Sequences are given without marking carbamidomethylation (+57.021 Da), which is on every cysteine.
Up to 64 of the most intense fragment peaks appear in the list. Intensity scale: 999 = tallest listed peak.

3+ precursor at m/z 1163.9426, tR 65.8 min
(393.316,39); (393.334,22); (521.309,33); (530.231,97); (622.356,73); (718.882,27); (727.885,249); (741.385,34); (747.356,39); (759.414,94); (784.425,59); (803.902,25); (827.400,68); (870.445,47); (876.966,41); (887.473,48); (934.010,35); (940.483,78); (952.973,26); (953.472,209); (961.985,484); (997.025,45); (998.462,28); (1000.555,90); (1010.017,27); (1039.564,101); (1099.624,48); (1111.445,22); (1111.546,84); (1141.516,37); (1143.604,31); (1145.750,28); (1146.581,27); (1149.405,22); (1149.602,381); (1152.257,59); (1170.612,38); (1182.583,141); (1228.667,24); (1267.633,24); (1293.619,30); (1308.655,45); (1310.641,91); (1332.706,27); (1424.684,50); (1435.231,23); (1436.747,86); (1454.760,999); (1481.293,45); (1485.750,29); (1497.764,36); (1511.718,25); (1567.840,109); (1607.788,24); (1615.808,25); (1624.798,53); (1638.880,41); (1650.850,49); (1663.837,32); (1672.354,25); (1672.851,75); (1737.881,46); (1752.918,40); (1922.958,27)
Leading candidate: (carb)-TNDRPSIGNLAGANSLLNALPEEVIQHTFNLK - fair
Precursor neutral mass: 3488.806 Da
Annotated peaks:
- 521.309: y4
- 530.231: b4
- 622.356: y5
- 718.882: y12-H2O++
- 727.885: y12++
- 747.356: b15-H2O++
- 759.414: y6
- 784.425: y13++
- 803.902: b16-H2O++
- 827.400: b7
- 870.445: y7-NH3
- 876.966: y15++
- 887.473: y7
- 952.973: b19-H2O++
- 953.472: b19-NH3++
- 961.985: b19++
- 998.462: b9
- 1000.555: y8
- 1010.017: b20-NH3++
- 1039.564: y29+++
- 1099.624: y9
- 1111.546: b10
- 1182.583: b11
- 1228.667: y10
- 1293.619: b13-NH3
- 1310.641: b13
- 1424.684: b14
- 1436.747: y12-H2O
- 1454.760: y12
- 1511.718: b15
- 1567.840: y13
- 1615.808: b30++
- 1624.798: b16
- 1638.880: y14
- 1663.837: b31-NH3++
- 1672.354: b31++
- 1672.851: b31++ isotope
- 1737.881: b17
- 1752.918: y15
- 1922.958: b19

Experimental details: Digestion enzyme: trypsin. Fragment spectra were generated by CID and measured on LTQ Orbitrap.